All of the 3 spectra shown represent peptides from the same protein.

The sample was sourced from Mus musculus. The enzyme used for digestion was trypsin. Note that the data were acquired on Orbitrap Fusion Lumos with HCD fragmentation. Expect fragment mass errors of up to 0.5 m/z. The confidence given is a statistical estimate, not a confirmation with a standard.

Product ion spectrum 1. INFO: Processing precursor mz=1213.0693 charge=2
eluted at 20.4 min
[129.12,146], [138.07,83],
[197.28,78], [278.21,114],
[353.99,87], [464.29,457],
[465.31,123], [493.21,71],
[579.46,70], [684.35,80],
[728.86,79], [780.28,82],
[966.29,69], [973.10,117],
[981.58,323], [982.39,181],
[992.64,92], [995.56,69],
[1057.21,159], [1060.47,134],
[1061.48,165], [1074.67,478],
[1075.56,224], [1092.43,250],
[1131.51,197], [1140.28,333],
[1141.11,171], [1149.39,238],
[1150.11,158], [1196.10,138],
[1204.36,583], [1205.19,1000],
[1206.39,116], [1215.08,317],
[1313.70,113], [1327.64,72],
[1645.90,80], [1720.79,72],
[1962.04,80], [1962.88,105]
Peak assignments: y2 (278.21) | y3 (464.29) | y4 (579.46) | y6 (780.28) | y12 (1327.64) | y17++ (992.64) | y18++ (1057.21) | y19++ (1092.43) | y20++ (1149.39) | b6 (684.35) | b11 (1313.70) | b15 (1645.90) | b18 (1962.04) | b18++ (981.58) | b19++ (1074.67) | y1-H2O (129.12) | b20++ or y20-H2O++ (1140.28) | p-H2O++ (1204.36) | y3 M+1 (465.31) | b18 M+1 (1962.88)
Hits:
  KIAELEEERSQGSTSNSDWMK (99%)

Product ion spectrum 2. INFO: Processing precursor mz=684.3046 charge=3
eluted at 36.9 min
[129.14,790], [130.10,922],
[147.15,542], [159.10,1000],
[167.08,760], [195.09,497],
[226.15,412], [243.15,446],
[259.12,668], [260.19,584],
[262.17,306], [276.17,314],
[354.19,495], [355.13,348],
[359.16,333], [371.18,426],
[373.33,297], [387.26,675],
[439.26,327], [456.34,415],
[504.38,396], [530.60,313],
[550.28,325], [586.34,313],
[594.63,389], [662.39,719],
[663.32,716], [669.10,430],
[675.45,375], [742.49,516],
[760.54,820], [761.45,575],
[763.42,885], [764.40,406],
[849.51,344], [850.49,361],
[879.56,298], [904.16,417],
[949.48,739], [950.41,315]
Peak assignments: y1 (147.15) | y2 (262.17) | y4 (504.38) | y6 (662.39) | y7 (763.42) | y8 (949.48) | y11++ (669.10) | y12++ (742.49) | y1-H2O (129.14) | b2-H2O (259.12) | y3-NH3 or y7-H2O++ (373.33) | Imm-W (159.10) | y7 M+1 (764.40) | y8 M+1 (950.41)
Hits:
  EM[+15.9949]QYFMQQWTGTNKDK (95%)

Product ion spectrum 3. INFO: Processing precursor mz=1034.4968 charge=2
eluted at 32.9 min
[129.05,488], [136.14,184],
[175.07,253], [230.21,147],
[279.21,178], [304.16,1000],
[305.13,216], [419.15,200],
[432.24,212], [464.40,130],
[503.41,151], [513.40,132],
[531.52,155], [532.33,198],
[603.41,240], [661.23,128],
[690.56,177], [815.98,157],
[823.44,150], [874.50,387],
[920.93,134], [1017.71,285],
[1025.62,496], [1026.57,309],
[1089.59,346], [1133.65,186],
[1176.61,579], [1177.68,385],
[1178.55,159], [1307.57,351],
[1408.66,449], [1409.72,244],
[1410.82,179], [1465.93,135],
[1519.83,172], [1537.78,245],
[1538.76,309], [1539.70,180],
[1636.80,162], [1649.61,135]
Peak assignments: y1 (175.07) | y2 (304.16) | y3 (419.15) | y4 (532.33) | y5 (603.41) | y8 (874.50) | y10 (1089.59) | y11 (1176.61) | y12 (1307.57) | y13 (1408.66) | y14 (1537.78) | y15 (1636.80) | b2 (230.21) | b4 (432.24) | b5-H2O (513.40) | a5 (503.41) | y14-H2O or b15-NH3 (1519.83) | p-H2O++ (1025.62) | y11 M+1 (1177.68) | y13 M+1 (1409.72)
Hits:
  KTSDVETMSSQSALALDER (99%)

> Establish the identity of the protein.
Microtubule-associated protein 1B (Map1b, P14873).